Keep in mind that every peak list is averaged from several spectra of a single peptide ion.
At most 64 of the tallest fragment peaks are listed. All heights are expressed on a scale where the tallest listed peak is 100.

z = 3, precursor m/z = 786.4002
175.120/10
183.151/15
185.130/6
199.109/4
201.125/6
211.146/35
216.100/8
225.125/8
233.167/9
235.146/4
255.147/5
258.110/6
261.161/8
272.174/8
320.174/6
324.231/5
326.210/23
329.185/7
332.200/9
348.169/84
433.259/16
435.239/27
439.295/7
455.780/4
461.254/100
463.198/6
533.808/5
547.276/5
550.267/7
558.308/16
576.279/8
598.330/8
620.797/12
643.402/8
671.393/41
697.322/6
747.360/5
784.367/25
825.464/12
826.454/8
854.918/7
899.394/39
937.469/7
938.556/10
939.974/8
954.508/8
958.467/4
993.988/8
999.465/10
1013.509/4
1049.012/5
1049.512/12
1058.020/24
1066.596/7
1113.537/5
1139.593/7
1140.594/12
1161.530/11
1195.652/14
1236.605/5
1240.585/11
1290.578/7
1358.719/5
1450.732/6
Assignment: IAFFGLGSSAAVAHDAMNKFFR
Estimated confidence: 90%
Explained intensity: 18%; Backbone bonds with an ion: 6 of 21; Protein match: HTH-type transcriptional regulator HexR (hexR, P46118); Protein positions: 131-152; Taxon: Escherichia coli
Matched peaks: y1 (175.120); y10 (1236.605); y16++ (854.918); y18++ (939.974); y19++ (1013.509); b2 (185.130); b3 (332.200); b4-H2O (461.254)

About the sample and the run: Organism(s): Escherichia coli. The fragmentation method was HCD.